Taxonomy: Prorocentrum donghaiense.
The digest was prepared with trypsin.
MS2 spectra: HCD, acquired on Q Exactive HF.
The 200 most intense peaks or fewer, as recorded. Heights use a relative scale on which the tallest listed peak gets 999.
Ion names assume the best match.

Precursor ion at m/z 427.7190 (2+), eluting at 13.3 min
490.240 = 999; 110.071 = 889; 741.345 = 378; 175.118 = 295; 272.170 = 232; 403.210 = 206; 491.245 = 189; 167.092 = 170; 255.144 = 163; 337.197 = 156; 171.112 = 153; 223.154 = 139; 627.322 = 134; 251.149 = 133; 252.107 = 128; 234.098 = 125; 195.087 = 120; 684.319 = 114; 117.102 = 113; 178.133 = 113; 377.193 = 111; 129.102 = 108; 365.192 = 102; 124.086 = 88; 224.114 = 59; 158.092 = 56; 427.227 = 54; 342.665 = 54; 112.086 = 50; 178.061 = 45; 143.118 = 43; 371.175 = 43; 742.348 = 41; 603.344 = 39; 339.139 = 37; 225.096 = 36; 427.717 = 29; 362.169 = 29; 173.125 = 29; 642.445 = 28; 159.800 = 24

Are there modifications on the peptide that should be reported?
No, none.

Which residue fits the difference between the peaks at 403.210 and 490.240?
The gap amounts to 87.030; the matching residue is serine (S) at residue mass 87.032.

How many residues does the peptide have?
It contains 8 residues.

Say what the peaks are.
y1 +R	175.118
y2 +P	272.170
y3 +M	403.210
y4 +S	490.240
y6 +GH	684.319
y6 2+	342.665
y7 +G	741.345
y7 2+	371.175
b2 +LG	171.112
b4 +GH	365.192
y1-NH3	158.092
y2-NH3	255.144
y7-H2O 2+	362.169
a2	143.118
a4	337.197
precursor 2+	427.717
int GH-CO	167.092
int GH	195.087
int HS	225.096
int GGH	252.107
int GGHS	339.139
imm H	110.071
imm R-NH3	112.086
y4 isotope	491.245
y7 isotope	742.348

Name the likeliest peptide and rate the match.
LGGHSMPR, probability 0.99

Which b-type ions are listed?
b2 and b4.

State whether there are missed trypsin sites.
Zero.

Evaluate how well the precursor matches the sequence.
Error +0.7 ppm vs. calculated m/z 427.7187.

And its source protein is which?
FAD-dependent oxidoreductase 2 FAD-binding domain-containing protein (PCOR1329_LOCUS34985, A0ABN9T2R5, Prorocentrum cordatum), residues 506 to 513; the same sequence is also encoded elsewhere (other genes: 1).